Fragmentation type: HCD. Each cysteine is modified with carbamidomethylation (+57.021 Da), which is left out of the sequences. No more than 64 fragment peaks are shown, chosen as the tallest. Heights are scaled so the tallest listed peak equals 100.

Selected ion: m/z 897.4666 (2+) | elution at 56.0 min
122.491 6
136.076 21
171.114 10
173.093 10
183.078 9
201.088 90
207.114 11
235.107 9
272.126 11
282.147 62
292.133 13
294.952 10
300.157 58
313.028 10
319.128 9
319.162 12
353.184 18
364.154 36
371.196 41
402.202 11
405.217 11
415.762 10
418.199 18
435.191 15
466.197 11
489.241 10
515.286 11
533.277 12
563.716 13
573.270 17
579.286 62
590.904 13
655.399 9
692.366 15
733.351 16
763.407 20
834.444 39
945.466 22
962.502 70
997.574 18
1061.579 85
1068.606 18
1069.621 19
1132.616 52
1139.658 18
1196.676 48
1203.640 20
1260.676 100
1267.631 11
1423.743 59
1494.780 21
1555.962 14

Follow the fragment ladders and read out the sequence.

Precursor at m/z 897.4666 and 2+, hence neutral mass 1792.919 Da.

y ions, from the C-terminus, starting at water plus a proton (19.018):
y? 319.162: +300.144 = unidentified residues
y? 466.197: +147.035 = M(+15.99)
y? 579.286: +113.089 = L/I
y? 692.366: +113.080 = L/I
y? 763.407: +71.041 = A
y? 834.444: +71.037 = A
y? 962.502: +128.058 = Q
y? 1061.579: +99.077 = V
y? 1132.616: +71.037 = A
y? 1203.640: +71.024 = A
y? 1260.676: +57.036 = G
y? 1423.743: +163.067 = Y
y? 1494.780: +71.037 = A
Taking the last y ion from MH+ leaves 299.15 = maybe L/I + W; order not shown

Reading the b ions from the N-terminus, with a proton (1.007) as the start:
b2 201.088: +200.081 = maybe A + E; order not shown
b3 300.157: +99.069 = V
b4 371.196: +71.039 = A
b? 733.351: +362.155 = unidentified residues

Partial sequence: {200.081}VAYGAAVQAALLM(ox){300.144}. Each L may be isoleucine.

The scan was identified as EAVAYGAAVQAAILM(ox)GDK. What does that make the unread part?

200.081: EA, 200.080 by calculation
300.144: GDK, 300.143 by calculation
Calculated mass 1792.903 Da; observed 1792.919 Da.

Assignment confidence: high
Marked peaks: 1260.676 y13; 201.088 b2; 1061.579 y10; 962.502 y9; 282.147 b3-H2O; 579.286 y5; 1423.743 y14; 300.157 b3; 1132.616 y11; 1196.676 y13-CH4SO; 371.196 b4; 834.444 y8; 945.466 y9-NH3; 1494.780 y15; 136.076 Y immonium; 763.407 y7; 1203.640 y12; 353.184 b4-H2O; 997.574 y10-CH4SO; 1068.606 y11-CH4SO; 573.270 b6-H2O; 733.351 b8; 692.366 y6; 292.133 internal AYG; 319.162 y3; 466.197 y4; 402.202 y4-CH4SO; 207.114 internal AY-CO; 405.217 internal AVAY; 515.286 y5-CH4SO; 173.093 a2; 171.114 internal AV; 183.078 b2-H2O; 235.107 internal AY